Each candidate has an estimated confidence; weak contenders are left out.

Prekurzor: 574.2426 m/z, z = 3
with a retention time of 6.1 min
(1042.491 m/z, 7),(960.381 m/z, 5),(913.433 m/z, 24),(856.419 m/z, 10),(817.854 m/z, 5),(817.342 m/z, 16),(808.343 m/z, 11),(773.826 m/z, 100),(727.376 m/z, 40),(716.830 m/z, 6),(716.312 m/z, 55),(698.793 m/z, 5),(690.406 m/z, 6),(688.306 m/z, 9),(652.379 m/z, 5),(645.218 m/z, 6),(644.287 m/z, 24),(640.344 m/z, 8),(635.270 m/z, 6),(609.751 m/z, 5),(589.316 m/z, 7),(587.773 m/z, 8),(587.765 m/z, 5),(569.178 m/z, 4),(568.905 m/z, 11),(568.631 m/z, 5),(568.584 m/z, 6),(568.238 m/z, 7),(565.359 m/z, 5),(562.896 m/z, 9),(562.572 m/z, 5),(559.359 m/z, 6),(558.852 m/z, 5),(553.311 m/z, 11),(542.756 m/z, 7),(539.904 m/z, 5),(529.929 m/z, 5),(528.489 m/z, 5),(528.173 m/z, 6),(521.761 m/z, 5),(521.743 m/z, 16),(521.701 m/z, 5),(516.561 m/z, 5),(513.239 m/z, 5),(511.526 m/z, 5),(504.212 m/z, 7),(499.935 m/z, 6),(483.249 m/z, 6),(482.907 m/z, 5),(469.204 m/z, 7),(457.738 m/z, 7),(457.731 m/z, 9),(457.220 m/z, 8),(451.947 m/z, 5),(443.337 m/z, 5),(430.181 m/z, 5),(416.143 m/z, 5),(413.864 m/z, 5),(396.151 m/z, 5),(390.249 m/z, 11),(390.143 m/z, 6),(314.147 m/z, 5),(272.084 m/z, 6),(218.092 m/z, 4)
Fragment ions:
  390.249 y(3)+ +SKR
  553.311 y(4)+ +Y
  640.344 y(5)+ +S
  727.376 y(6)+ +S
  856.419 y(7)+ +E
  913.433 y(8)+ +G
  457.220 y(8)++
  1042.491 y(9)+ +E
  521.743 y(9)++
  644.287 y(11)++ +NM
  716.312 y(13)++ +GS
  773.826 y(14)++ +D
  817.342 y(15)++ +S
  513.239 y(9)-NH3++
  808.343 y(15)-H2O++
  272.084 b(3)-H2O+
  416.143 b(5)-H2O+
  568.238 p-H2O+++
  390.143 int. GSNM
Best hit: SSDGSNMEGESSYSKR - confident, 99%
Molecular formula: C66H105N21O31S; Calculated mass: 1719.7006 Da; Precursor mass error: +3.1 ppm; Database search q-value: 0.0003; Protein match: Seminal vesicle secretory protein 4 (Svs4, P18419); Residues: 87-102; Organism: Mus musculus; Measured neutral mass: 1719.706 Da; Order taken from the database: G4-S5, N6-M7, S14-R16

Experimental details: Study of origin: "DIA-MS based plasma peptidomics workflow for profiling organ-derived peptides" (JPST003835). Sample: Mus musculus. Recorded for this sample: material: muscle; extract: endogenous peptide extract. Keep in mind that nobody digested this sample with a protease before measuring it. The instrument used was timsTOF HT.